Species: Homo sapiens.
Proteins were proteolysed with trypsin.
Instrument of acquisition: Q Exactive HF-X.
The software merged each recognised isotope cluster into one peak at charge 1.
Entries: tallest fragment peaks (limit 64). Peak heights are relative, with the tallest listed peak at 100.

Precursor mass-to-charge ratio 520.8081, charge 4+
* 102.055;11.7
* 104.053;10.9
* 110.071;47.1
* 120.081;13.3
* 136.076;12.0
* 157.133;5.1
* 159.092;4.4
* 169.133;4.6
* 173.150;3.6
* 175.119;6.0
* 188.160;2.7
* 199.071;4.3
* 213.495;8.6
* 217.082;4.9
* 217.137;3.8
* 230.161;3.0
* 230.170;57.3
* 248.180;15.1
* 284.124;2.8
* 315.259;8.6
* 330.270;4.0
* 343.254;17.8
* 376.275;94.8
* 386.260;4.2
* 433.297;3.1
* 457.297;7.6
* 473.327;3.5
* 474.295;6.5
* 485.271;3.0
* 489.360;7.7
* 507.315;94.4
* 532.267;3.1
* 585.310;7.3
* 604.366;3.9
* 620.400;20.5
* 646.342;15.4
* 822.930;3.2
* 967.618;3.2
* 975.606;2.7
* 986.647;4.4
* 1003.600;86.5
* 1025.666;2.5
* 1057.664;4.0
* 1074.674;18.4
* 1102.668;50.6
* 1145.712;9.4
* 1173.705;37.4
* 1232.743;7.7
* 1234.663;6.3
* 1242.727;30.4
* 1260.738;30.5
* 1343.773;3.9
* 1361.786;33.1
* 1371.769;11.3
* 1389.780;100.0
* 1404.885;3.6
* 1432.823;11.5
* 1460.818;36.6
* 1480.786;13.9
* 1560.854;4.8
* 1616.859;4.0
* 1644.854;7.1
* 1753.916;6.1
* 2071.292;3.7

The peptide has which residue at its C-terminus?
K (lysine).

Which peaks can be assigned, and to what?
{"y1": 376.275, "y2": 507.315, "y3": 620.400, "b1": 343.254, "b2": 474.295, "b4": 646.342, "b5": 1003.600, "b6": 1102.668, "b7": 1173.705, "b8": 1260.738, "b9": 1389.780, "b10": 1460.818, "b8-H2O": 1242.727, "b9-H2O": 1371.769, "a1": 315.259, "a5": 975.606, "a6": 1074.674, "a7": 1145.712, "a8": 1232.743, "a9": 1361.786, "a10": 1432.823, "internal-SE-H2O": 199.071, "internal-SE": 217.082, "imm(E)": 102.055, "imm(M)": 104.053, "cleaved tag": 230.170}

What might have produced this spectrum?
(tmt)-IMGDK(tmt)VASEALMK(tmt) 0.99

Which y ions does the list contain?
y1, y2 and y3.

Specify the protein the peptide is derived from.
Periostin (POSTN, Q15063), residues 290 to 302.

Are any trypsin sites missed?
Missed cleavage count: 1; located after K5.

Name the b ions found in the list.
b1, b2, b4, b5, b6, b7, b8, b9 and b10.